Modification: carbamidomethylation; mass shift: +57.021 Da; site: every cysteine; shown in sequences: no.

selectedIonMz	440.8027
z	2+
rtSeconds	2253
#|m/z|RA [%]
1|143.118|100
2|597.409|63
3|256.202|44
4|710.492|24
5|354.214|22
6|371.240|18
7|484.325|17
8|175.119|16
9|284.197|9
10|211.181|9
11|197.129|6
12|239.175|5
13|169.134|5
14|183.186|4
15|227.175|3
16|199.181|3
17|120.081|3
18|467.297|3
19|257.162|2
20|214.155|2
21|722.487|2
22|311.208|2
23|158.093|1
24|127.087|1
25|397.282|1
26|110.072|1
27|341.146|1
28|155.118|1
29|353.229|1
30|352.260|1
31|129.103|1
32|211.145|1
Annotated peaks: 175.12 y_1 +R, 597.41 y_5, 710.49 y_6 +I, 284.20 b_3 +GLI, 158.09 y_1-NH3, 143.12 a_2, 256.20 a_3, 169.13 internal VP-CO, 197.13 internal VP, 199.18 internal LI-CO, 211.15 internal PI, 227.18 internal LI
Hits:
- GLIVPILR (0.80)
Observed mass: 879.591 Da

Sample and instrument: Biological source: Methylomonas sp. Sample details: strain: DH-1; material: cells; medium: nitrate mineral salts medium with 20% methane. The digest was prepared with trypsin. MS2 spectra: HCD, acquired on Q Exactive Plus.